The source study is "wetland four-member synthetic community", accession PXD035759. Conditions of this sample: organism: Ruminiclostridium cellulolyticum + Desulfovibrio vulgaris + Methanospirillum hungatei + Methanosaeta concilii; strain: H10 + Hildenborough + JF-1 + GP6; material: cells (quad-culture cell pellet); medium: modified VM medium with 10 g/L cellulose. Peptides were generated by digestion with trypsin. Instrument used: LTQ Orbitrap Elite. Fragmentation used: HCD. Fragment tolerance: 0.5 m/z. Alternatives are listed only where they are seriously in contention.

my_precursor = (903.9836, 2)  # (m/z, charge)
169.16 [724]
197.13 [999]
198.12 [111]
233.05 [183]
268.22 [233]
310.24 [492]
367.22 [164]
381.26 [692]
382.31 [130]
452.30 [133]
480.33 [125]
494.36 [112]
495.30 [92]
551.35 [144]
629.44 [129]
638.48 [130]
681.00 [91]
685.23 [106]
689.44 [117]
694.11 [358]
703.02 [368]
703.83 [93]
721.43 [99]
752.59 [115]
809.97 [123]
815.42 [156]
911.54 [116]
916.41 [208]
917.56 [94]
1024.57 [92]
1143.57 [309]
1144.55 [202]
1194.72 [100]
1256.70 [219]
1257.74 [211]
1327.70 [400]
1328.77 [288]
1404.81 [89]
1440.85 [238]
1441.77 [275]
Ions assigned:
- y2 +VD, 233.05
- y8, 815.42
- y9 +T, 916.41
- y11 +NL, 1143.57
- y12 +I, 1256.70
- y13 +A, 1327.70
- y14 +I, 1440.85
- b3 +AVP, 268.22
- b4 +V, 367.22
- b5 +I, 480.33
- b6 +A, 551.35
- y16-H2O++, 809.97
- a5, 452.30
- y9 M+1, 917.56
- y11 M+1, 1144.55
- y12 M+1, 1257.74
- y13 M+1, 1328.77
Suggested sequence: AVPVIAINLTHGTGTEVD (confidence 90%)
Modifications: none
Formula: C79H131N21O27
Theoretical neutral mass: 1805.9523 Da
Precursor error: +0.2 ppm
Bond coverage: 8 of 17
Protein match: Iron-containing alcohol dehydrogenase (Ccel_0894, B8I8N3)
Protein positions: 143-160
Organism: Ruminiclostridium cellulolyticum
Measured neutral mass: 1805.953 Da
Peptide ends: one end was not made by the enzyme
Residues whose order the peaks leave open: A1-P3, N8-L9, H11-E16, V17-D18